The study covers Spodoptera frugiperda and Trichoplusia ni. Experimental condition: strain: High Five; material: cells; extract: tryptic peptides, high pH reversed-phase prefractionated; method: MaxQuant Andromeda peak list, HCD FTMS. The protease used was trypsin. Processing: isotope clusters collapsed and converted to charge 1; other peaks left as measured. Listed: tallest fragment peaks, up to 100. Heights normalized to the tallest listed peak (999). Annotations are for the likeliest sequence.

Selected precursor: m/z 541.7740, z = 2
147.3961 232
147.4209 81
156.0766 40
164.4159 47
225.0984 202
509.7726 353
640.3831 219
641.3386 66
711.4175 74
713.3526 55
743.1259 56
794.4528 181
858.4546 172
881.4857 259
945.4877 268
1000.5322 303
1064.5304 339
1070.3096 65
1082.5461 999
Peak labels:
- y6+, 640.3831
- y7+, 711.4175
- y8+, 858.4546
- y9+, 945.4877
- b2+, 225.0984
- y8-CH4SO+, 794.4528
- y9-CH4SO+, 881.4857
- parent+, 1082.5461
Sequence: HSM[+15.9949]APLSAPR
How sure: 0.90
Molecular formula: C45H75N15O14S | Precursor mass error: -0.4 ppm | Backbone bonds with an ion: 4 of 9 | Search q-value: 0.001 | Protein match: Vacuolar protein sorting-associated protein 13 (LOC113507727, A0A7E5X254) | Measured neutral mass: 1081.533 Da | Residues the ladder does not order: P5-R10